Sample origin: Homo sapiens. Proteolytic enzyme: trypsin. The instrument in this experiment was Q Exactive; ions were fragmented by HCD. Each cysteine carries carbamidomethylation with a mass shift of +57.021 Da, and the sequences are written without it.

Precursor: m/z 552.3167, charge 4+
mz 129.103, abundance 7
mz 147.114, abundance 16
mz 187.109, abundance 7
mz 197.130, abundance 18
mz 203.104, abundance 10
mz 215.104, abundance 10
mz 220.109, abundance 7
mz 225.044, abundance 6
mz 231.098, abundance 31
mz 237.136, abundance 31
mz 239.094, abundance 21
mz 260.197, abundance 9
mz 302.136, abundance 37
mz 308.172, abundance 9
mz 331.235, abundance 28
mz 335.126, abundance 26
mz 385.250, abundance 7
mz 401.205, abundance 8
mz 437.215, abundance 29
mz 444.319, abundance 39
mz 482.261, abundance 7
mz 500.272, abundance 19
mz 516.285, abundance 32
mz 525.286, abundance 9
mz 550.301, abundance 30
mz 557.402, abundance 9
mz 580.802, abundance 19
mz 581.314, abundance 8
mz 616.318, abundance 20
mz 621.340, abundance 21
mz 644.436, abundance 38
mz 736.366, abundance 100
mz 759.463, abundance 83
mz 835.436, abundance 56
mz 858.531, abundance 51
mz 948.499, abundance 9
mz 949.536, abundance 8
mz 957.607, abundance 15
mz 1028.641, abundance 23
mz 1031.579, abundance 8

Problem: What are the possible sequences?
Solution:
1) VHAELADVLTEAVVDSILAIK (99%)

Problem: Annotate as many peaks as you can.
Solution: 147.114 -> y(1) | 260.197 -> y(2) | 331.235 -> y(3) | 444.319 -> y(4) | 557.402 -> y(5) | 644.436 -> y(6) | 759.463 -> y(7) | 858.531 -> y(8) | 957.607 -> y(9) | 1028.641 -> y(10) | 237.136 -> b(2) | 308.172 -> b(3) | 437.215 -> b(4) | 550.301 -> b(5) | 621.340 -> b(6) | 736.366 -> b(7) | 835.436 -> b(8) | 525.286 -> b(10) 2+ | 129.103 -> y(1)-H2O | 516.285 -> b(10)-H2O 2+ | 580.802 -> b(11)-H2O 2+ | 616.318 -> b(12)-H2O 2+ | 187.109 -> internal-DV-CO | 203.104 -> internal-TE-CO | 215.104 -> internal-DV | 231.098 -> internal-TE | 302.136 -> internal-TEA | 401.205 -> internal-TEAV

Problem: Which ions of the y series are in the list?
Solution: y1, y2, y3, y4, y5, y6, y7, y8, y9 and y10.

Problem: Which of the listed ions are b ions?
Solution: b2, b3, b4, b5, b6, b7, b8 and b10.